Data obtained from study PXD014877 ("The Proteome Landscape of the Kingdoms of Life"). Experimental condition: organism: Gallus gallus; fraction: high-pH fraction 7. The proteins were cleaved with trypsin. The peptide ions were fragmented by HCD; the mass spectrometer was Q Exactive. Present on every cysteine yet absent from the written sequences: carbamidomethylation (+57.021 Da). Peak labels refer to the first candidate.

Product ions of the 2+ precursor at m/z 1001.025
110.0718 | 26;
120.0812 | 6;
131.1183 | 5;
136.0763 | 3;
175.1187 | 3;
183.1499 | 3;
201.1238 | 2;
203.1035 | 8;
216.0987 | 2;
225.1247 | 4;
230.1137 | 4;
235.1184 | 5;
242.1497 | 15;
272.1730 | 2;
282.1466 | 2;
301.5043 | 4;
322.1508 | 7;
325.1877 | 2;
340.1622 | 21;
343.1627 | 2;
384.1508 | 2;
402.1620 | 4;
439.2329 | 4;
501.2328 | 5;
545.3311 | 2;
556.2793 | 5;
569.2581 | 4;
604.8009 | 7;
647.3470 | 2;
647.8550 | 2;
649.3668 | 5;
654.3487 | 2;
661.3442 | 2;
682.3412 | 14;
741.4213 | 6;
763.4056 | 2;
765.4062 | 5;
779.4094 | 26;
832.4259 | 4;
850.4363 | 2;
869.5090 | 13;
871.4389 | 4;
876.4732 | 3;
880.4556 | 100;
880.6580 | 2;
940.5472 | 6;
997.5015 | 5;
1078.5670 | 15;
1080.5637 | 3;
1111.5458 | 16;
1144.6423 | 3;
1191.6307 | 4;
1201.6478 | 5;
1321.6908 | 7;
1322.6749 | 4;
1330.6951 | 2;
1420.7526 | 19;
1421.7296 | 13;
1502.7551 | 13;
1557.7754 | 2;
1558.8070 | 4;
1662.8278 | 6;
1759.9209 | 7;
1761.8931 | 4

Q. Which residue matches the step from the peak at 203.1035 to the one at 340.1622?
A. Gap 137.0587: histidine (H), residue mass 137.0589.

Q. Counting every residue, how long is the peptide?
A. Number of residues: 19.

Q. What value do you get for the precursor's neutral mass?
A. With 1.00728 as the proton mass, (m/z − 1.00728) × 2 = 2000.035 Da.

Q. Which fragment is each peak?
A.
H immonium 110.0718
F immonium 120.0812
y2 203.1035
b2-NH3 225.1247
int(HP) 235.1184
b2 242.1497
int(PPS) 282.1466
y3-H2O 322.1508
int(NPI) 325.1877
y3 340.1622
int(PSGT) 343.1627
y4 439.2329
int(PPSGTE) 569.2581
y6 649.3668
y7 763.4056
y17-H2O(2+) 871.4389
y17(2+) 880.4556
y10 1078.5670
y11 1191.6307
y13 1421.7296
y16 1662.8278
y17 1759.9209

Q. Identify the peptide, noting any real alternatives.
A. LQPPSGTELPAFNPIVHPS
Estimated probability: 0.99
Other contenders: none in contention

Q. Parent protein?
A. ADP-ribosylation factor-binding protein GGA1 (GGA1, Q9UJY5, Homo sapiens), residues 572 to 590 (not unique: other genes encoding it, 24).

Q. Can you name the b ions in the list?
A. b2.

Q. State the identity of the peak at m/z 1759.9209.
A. At m/z 1759.9209: y17, corresponding to the last 17 residues (PPSGTELPAFNPIVHPS), charge 1+.